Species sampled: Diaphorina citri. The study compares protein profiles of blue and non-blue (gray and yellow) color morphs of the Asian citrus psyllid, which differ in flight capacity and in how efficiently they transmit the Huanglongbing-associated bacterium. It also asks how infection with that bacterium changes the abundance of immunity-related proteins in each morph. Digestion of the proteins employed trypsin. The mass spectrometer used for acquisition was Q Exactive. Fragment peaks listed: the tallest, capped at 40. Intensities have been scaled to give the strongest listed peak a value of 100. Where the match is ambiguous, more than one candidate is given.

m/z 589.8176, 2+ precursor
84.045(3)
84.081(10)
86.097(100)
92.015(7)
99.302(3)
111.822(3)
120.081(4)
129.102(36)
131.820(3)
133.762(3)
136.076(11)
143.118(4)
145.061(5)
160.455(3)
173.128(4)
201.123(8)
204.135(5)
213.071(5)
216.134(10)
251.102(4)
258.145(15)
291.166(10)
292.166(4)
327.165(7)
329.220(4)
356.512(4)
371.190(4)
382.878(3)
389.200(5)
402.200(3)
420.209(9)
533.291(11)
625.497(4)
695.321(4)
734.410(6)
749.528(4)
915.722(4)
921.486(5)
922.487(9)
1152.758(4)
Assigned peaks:
- 204.135: y(2)
- 291.166: y(3)
- 420.209: y(4)
- 533.291: y(5)
- 921.486: y(9)
- 145.061: b(2)
- 258.145: b(3)
- 402.200: y(4)-H2O
- 327.165: b(4)-H2O
- 173.128: int(LS-CO)
- 201.123: int(LS)
- 216.134: int(SK)
- 389.200: int(STTV)
- 84.045: immonium E-H2O
- 84.081: immonium K-NH3
- 86.097: immonium L/I
Assignment: SGLSTTVIESKG, probability 0.99
Modifications: none | Formula: C49H87N13O20 | Monoisotopic mass: 1177.6190 Da | Precursor error: +1.4 ppm | Bond coverage: 6 of 11 | Protein match: Adenylyl cyclase-associated protein 1 (LOC103523834, A0A3Q0JKR4) | Location: 118-129 | Protein's organism: Diaphorina citri